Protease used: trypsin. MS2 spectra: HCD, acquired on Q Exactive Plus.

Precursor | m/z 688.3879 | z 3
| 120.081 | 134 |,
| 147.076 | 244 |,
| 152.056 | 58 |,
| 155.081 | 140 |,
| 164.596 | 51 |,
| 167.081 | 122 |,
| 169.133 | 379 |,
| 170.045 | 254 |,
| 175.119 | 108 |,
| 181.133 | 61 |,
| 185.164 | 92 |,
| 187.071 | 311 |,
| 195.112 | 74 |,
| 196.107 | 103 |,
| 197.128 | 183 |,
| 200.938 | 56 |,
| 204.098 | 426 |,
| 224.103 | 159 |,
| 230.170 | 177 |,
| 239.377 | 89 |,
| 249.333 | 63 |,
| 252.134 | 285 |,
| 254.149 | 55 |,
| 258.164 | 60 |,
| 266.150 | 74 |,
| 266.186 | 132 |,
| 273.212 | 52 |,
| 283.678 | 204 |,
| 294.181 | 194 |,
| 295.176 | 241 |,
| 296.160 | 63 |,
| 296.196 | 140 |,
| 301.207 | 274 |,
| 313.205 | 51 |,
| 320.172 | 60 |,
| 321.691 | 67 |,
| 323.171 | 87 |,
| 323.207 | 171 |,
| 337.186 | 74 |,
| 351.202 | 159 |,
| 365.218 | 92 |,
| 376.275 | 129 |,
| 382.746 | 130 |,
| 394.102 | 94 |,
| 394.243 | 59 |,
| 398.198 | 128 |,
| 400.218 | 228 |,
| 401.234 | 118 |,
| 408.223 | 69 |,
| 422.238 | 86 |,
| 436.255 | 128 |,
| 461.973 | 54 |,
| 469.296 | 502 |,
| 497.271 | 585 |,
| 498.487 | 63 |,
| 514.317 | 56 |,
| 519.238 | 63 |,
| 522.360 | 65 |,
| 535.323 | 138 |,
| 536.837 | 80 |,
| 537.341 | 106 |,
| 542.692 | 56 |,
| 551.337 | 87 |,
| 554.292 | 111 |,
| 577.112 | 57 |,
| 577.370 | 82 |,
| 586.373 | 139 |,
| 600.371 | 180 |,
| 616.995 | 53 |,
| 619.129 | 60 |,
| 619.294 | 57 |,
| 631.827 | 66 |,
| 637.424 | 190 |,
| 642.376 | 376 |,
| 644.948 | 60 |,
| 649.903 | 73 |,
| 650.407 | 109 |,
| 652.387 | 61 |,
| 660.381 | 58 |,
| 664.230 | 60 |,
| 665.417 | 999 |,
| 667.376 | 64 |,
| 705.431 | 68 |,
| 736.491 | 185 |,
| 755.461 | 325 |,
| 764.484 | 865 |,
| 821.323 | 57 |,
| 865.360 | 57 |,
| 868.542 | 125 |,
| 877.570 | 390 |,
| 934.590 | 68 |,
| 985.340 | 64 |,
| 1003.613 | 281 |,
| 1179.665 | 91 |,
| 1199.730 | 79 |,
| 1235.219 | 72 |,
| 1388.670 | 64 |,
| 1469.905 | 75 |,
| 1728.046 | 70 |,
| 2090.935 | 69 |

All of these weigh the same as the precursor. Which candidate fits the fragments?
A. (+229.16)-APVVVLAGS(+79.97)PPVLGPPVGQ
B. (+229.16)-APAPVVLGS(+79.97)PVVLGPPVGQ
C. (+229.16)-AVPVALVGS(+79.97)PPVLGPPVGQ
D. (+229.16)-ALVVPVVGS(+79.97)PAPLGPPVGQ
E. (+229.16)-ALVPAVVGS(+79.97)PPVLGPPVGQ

(B)
Ion matches (b and y): 7 for A, 12 for B, 7 for C, 7 for D and 7 for E.

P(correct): 99%
Assigned peaks: y1 (147.076); y2 (204.098); y4 (400.218); y5 (497.271); y6 (554.292); y7 (667.376); b1 (301.207); b3 (469.296); b5 (665.417); b6 (764.484); b7 (877.570); b8 (934.590); y2-NH3 (187.071); b9-H3PO4 (1003.613); b11-H3PO4 (1199.730); a1 (273.212); a5 (637.424); a6 (736.491); int. GPP (252.134); int. PVG (254.149); int. PAP (266.150); int. PPV (294.181); int. PVV (296.196); int. GPPV (351.202); int. PAPV (365.218); int. PAPVVL (577.370); intact tag (230.170)